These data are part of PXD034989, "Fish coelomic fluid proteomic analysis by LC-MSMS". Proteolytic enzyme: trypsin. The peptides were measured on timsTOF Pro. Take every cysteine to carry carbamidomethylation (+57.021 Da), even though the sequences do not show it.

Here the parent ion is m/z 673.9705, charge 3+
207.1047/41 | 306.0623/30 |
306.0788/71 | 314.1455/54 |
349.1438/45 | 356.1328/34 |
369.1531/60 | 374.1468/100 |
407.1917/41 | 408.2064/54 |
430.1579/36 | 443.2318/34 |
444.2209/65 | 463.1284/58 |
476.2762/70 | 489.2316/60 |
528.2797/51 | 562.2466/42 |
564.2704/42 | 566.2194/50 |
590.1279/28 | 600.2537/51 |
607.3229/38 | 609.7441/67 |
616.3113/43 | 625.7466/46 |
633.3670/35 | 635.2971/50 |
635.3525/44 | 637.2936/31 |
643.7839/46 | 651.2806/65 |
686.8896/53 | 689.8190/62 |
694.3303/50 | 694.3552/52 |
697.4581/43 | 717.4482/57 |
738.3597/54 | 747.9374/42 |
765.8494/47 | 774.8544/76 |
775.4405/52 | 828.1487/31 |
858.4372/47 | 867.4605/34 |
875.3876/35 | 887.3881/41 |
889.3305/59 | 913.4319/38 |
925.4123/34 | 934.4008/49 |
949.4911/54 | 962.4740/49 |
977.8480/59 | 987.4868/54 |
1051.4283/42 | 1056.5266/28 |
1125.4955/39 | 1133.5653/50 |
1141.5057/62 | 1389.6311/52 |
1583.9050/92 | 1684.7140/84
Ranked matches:
1) NMQVASFTYSHM(+15.99)MSLTR [medium]
Assigned peaks: b3-H2O at 356.1328, b3 at 374.1468, y4 at 476.2762, y9-H2O^2 at 562.2466, y5 at 607.3229, y13-NH3^2 at 765.8494, y9 at 1141.5057, y11 at 1389.6311